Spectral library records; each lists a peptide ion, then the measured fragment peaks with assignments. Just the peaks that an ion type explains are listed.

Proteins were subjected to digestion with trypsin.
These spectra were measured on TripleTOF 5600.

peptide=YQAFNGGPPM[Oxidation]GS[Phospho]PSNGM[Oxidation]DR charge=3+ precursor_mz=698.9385
mz: 136.074, int: 100 = imm. Y | mz: 172.070, int: 12 = internal NG | mz: 229.090, int: 19 = internal NGG |
mz: 275.100, int: 25 = b2-NH3 | mz: 292.128, int: 86 = b2 | mz: 363.164, int: 31 = b3 |
mz: 430.201, int: 31 = y4-CH4SO | mz: 608.247, int: 25 = y5 | mz: 630.261, int: 78 = y12-H3PO4++ |
mz: 666.276, int: 62 = precursor-H3PO4+++ | mz: 679.261, int: 49 = y12++ | mz: 695.273, int: 31 = y6 |
mz: 721.295, int: 62 = b7-NH3 | mz: 728.328, int: 81 = y7-CH4SO | mz: 738.308, int: 37 = b7 |
mz: 744.304, int: 31 = y15-H3PO4++ | mz: 792.326, int: 31 = y7 | mz: 793.295, int: 37 = y15++ |
mz: 853.367, int: 19 = y17-H3PO4++ | mz: 902.353, int: 31 = y17++ | mz: 918.380, int: 25 = y9-H3PO4 |
mz: 1016.337, int: 44 = y9 | mz: 1205.517, int: 12 = b12-H3PO4 | mz: 1260.423, int: 19 = y11
How sure: 99%

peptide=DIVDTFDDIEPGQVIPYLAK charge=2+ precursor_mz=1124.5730
mz: 201.124, int: 3 = a2 | mz: 494.304, int: 4 = y4 | mz: 591.351, int: 39 = y5 |
mz: 704.424, int: 6 = y6 | mz: 803.495, int: 5 = y7 | mz: 806.370, int: 3 = b7 |
mz: 921.391, int: 5 = b8 | mz: 1016.447, int: 7 = b9-H2O | mz: 1085.633, int: 40 = y10 |
mz: 1116.076, int: 7 = precursor-NH3++ | mz: 1145.500, int: 4 = b10-H2O | mz: 1214.677, int: 16 = y11 |
mz: 1327.760, int: 8 = y12 | mz: 1442.797, int: 5 = y13 | mz: 1544.739, int: 4 = b14 |
mz: 1557.818, int: 5 = y14 | mz: 1657.790, int: 23 = b15 | mz: 1704.850, int: 3 = y15 |
mz: 2248.136, int: 100 = precursor
How sure: 99%

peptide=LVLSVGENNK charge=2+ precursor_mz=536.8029
mz: 147.113, int: 9 = y1 | mz: 185.166, int: 40 = a2 | mz: 261.156, int: 11 = y2 |
mz: 358.176, int: 11 = y3-NH3 | mz: 375.203, int: 14 = y3 | mz: 561.268, int: 29 = y5 |
mz: 642.330, int: 8 = y6-H2O | mz: 660.337, int: 23 = y6 | mz: 747.365, int: 49 = y7 |
mz: 860.450, int: 100 = y8
How sure: 99%

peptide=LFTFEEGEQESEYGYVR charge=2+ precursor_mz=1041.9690
mz: 233.168, int: 2 = a2 | mz: 261.155, int: 3 = b2 | mz: 274.188, int: 2 = y2 |
mz: 362.207, int: 2 = b3 | mz: 437.242, int: 2 = y3 | mz: 494.276, int: 4 = y4 |
mz: 620.300, int: 2 = b5-H2O | mz: 657.344, int: 3 = y5 | mz: 749.360, int: 4 = b6-H2O |
mz: 767.347, int: 2 = b6 | mz: 786.380, int: 4 = y6 | mz: 873.416, int: 8 = y7 |
mz: 935.413, int: 3 = b8-H2O | mz: 1002.461, int: 5 = y8 | mz: 1032.954, int: 4 = precursor-H2O++ |
mz: 1033.475, int: 3 = precursor-NH3++ | mz: 1081.503, int: 2 = b9 | mz: 1130.512, int: 4 = y9 |
mz: 1210.532, int: 2 = b10 | mz: 1316.575, int: 5 = y11 | mz: 1427.610, int: 2 = y12-H2O |
mz: 1445.629, int: 4 = y12 | mz: 1572.636, int: 1 = b13-NH3 | mz: 1574.672, int: 3 = y13 |
mz: 1721.735, int: 3 = y14 | mz: 2082.937, int: 100 = precursor
How sure: 99%

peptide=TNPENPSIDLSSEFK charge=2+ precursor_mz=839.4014
mz: 216.100, int: 13 = b2 | mz: 341.146, int: 47 = internal NPE | mz: 425.159, int: 16 = b4-NH3 |
mz: 442.198, int: 23 = b4 | mz: 510.257, int: 13 = y4 | mz: 539.208, int: 13 = b5-NH3 |
mz: 597.286, int: 20 = y5 | mz: 710.366, int: 20 = y6 | mz: 723.344, int: 13 = y13-NH3++ |
mz: 825.409, int: 21 = y7 | mz: 938.489, int: 10 = y8 | mz: 1104.542, int: 7 = y10-H2O |
mz: 1122.565, int: 100 = y10 | mz: 1236.619, int: 36 = y11 | mz: 1348.613, int: 7 = y12-NH3 |
mz: 1462.707, int: 66 = y13
How sure: 99%